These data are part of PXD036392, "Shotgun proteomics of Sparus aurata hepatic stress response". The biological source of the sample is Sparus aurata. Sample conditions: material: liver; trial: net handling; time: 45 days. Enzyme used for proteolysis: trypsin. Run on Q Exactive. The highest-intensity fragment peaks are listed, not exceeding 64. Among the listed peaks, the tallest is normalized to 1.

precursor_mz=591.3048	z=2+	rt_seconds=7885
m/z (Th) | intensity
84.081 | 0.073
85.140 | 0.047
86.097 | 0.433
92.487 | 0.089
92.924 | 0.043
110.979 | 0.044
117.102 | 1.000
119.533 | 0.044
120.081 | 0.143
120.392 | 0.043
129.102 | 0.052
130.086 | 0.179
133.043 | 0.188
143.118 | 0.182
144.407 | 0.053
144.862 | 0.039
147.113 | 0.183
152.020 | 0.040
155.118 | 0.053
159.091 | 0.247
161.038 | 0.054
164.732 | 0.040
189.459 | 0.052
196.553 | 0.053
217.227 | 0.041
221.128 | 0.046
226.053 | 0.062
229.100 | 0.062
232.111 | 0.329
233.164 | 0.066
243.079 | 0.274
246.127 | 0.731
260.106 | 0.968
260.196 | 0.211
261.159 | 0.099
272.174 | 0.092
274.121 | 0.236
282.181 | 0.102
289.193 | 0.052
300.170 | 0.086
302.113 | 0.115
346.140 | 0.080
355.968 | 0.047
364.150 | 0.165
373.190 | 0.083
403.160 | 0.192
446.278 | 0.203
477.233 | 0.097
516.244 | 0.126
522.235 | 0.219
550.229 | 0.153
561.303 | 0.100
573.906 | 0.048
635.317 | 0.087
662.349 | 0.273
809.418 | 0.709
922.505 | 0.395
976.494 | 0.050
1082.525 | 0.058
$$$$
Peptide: VC[+57.0215]IFTDWLK
Match probability: 99%
Modified residues: carbamidomethylation on C2
Matched intensity: 73%
Observed mass: 1180.595 Da
Peak annotations:
| m/z | ion |
|---|---|
| 147.113 | y1 |
| 260.196 | y2 |
| 446.278 | y3 |
| 561.303 | y4 |
| 662.349 | y5 |
| 809.418 | y6 |
| 922.505 | y7 |
| 1082.525 | y8 |
| 260.106 | b2 |
| 373.190 | b3 |
| 129.102 | y1-H2O |
| 130.086 | y1-NH3 |
| 232.111 | a2 |
| 233.164 | internal IF-CO |
| 246.127 | internal C[+57.0215]I-CO |
| 261.159 | internal IF |
| 272.174 | internal WL-CO |
| 274.121 | internal C[+57.0215]I |
| 300.170 | internal WL |
| 302.113 | internal DW |
| 346.140 | internal FTD-H2O |
| 364.150 | internal FTD |
| 403.160 | internal TDW |
| 477.233 | internal IFTD |
| 516.244 | internal TDWL |
| 522.235 | internal C[+57.0215]IFT |
| 550.229 | internal FTDW |
| 84.081 | imm K-NH3 |
| 86.097 | imm L/I |
| 120.081 | imm F |
| 133.043 | imm C(cam) |
| 159.091 | imm W |